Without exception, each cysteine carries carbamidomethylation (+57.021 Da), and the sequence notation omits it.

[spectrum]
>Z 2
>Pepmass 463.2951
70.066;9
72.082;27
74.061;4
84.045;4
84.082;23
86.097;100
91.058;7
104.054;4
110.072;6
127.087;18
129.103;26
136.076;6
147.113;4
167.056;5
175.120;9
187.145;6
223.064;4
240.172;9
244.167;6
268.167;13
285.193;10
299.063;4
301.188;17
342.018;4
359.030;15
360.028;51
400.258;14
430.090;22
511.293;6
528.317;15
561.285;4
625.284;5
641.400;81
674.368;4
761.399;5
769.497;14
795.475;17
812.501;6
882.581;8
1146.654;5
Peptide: LK[+43.0058]IQVGPK
Confidence in the match: 90%
Mods: carbamylation on K2 | Molecular formula: C42H76N12O11 | Share of listed intensity explained: 63% | Observed mass: 924.576 Da | Order not shown by the fragments: none
Peak annotations: y1 147.113, y2 244.167, y3 301.188, y4 400.258, y5 528.317, y6 641.400, y7 812.501, b2 285.193, y1-H2O 129.103, y5-NH3 511.293, y7-NH3 795.475, b2-NH3 268.167, P immonium 70.066, V immonium 72.082, Q-NH3 immonium 84.045, K-NH3 immonium 84.082, L/I immonium 86.097

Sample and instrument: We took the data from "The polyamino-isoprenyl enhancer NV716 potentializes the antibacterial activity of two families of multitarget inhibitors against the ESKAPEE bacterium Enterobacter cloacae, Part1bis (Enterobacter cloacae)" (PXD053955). Origin (species): Enterobacter cloacae. The protein sample was treated with trypsin for digestion. Mass spectrometer used: Q Exactive Plus. Fragments with a clear isotope pattern were recalculated as singly charged ions.